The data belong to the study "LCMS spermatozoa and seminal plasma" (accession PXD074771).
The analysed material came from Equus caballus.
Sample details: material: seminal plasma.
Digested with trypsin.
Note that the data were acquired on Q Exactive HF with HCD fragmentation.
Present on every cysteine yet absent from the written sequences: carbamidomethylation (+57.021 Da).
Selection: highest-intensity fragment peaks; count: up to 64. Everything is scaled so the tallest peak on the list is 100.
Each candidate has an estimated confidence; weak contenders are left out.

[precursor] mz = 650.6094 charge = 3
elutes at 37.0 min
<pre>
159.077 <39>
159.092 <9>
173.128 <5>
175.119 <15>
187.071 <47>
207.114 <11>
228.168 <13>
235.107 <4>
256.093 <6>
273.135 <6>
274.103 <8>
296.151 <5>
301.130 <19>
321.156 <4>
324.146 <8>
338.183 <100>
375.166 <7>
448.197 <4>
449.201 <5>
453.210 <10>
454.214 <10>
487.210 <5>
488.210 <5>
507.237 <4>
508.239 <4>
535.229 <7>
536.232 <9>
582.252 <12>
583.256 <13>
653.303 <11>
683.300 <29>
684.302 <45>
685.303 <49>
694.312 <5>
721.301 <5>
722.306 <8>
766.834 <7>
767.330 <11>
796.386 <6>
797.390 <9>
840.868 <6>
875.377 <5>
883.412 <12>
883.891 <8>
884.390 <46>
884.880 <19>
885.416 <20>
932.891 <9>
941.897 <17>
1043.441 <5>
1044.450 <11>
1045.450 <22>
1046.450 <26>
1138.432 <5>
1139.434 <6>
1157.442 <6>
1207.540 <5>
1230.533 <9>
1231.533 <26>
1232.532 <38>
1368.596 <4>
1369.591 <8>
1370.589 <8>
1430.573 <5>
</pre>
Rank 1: ADSFYHWCSLTEDYR
Confidence in the match: very strong, 99%
Modified residues: only the fixed ones; Formula: C87H116N22O28S; Calculated monoisotopic mass: 1948.8050 Da; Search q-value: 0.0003; Species: Equus caballus; Measured neutral mass: 1948.806 Da; Order taken from the database: A1-D2, F4-H6
Assigned peaks: a(2)+ at 159.077 | imm(W) at 159.092 | y(1)+ at 175.119 | b(2)+ at 187.071 | b(3)-H2O+ at 256.093 | b(3)+ at 274.103 | y(2)-NH3+ at 321.156 | y(2)+ at 338.183 | internal-FYH at 448.197 | y(3)+ at 453.210 | internal-YHW at 487.210 | internal-SFYH at 535.229 | y(4)+ at 582.252 | y(5)+ at 683.300 | b(6)+ at 721.301 | y(6)+ at 796.386 | y(7)+ at 883.412 | y(8)+ at 1043.441